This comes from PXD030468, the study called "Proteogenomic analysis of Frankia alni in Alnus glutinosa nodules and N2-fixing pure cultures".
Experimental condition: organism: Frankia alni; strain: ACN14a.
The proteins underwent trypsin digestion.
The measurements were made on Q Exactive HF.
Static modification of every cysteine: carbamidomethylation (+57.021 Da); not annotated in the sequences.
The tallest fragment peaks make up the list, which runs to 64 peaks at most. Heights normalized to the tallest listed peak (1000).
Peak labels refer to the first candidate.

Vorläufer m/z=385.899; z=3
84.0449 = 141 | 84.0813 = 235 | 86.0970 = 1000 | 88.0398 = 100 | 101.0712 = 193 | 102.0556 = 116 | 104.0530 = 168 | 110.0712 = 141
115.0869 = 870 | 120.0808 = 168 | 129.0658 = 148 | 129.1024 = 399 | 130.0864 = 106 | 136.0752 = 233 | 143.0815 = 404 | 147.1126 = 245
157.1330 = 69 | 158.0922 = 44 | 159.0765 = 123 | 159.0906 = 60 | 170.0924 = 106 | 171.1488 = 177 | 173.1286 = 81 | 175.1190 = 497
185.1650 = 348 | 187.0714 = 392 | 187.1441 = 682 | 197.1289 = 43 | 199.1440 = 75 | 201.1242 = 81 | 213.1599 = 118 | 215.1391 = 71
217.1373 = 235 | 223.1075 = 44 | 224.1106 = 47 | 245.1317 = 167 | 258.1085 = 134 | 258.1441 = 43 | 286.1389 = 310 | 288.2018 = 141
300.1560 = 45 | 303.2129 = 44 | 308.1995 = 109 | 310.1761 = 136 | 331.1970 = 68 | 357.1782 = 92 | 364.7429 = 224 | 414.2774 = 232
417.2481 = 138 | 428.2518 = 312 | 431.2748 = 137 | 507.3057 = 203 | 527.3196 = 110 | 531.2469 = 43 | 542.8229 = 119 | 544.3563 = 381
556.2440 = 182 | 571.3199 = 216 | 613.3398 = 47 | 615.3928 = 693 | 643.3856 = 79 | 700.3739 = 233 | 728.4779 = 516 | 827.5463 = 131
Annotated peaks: y1 = 175.1190, y2 = 303.2129, y3 = 431.2748, y4 = 544.3563, y5 = 615.3928, y5^2 = 308.1995, y6 = 728.4779, y6^2 = 364.7429, y7 = 827.5463, y7^2 = 414.2774, y9^2 = 507.3057, y10^2 = 542.8229, b2 = 143.0815, y1-17 = 158.0922, a2 = 115.0869, int(AG) = 129.0658, int(GE-28) = 159.0765, int(VL-28) = 185.1650, int(GE) = 187.0714, int(VL) = 213.1599, int(AGE) = 258.1085, int(GEV) = 286.1389, int(AGEV) = 357.1782, immonium E-18 = 84.0449, immonium K-17 = 84.0813, immonium L/I = 86.0970, immonium Q = 101.0712, immonium E = 102.0556
Proposed peptide: AAGEVLALQKR
Probability: 99%
Modified residues: none; Elemental formula: C50H90N16O15; Calculated monoisotopic mass: 1154.6772 Da; Matched intensity: 60%; Cleavages seen: 9 of 10; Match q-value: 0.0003; Order taken from the database: G3-E4